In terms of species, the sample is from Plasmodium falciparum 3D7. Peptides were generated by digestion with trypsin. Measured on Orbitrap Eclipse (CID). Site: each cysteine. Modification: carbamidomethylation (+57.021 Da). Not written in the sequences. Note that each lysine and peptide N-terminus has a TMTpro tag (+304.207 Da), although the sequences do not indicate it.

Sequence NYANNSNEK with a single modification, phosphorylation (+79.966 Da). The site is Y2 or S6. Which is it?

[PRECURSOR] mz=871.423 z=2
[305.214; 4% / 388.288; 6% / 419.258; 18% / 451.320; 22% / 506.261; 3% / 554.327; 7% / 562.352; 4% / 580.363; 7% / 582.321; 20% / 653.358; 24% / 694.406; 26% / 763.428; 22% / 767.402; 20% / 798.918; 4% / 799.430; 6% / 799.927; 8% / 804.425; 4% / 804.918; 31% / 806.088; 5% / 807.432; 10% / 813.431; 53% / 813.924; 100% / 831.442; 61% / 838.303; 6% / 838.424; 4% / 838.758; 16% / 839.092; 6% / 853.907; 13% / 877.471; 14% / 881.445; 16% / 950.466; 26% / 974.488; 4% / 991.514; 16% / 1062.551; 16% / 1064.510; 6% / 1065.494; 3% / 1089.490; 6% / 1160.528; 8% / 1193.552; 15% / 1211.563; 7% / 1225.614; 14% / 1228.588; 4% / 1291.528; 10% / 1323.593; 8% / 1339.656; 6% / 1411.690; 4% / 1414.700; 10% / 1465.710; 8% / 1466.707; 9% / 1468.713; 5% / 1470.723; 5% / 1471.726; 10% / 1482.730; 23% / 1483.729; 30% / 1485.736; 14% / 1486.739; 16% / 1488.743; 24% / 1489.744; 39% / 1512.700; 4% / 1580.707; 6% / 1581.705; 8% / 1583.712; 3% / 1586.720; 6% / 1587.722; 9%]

Fits S6, not Y2: b2 at 582.321, b3 at 653.358 and b4 at 767.402. site: S6 | peptide: NYANNS[Phospho]NEK.

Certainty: 99%
What each peak is: 451.320 is y1; 580.363 is y2; 694.406 is y3; 1089.490 is y6; 1160.528 is y7; 1323.593 is y8; 419.258 is b1; 582.321 is b2; 653.358 is b3; 767.402 is b4; 881.445 is b5; 1291.528 is b8; 562.352 is y2-H2O; 763.428 is y4-H3PO4; 877.471 is y5-H3PO4; 991.514 is y6-H3PO4; 1062.551 is y7-H3PO4; 1225.614 is y8-H3PO4; 950.466 is b6-H3PO4; 1064.510 is b7-H3PO4; 1193.552 is b8-H3PO4; 554.327 is a2; 305.214 is cleaved tag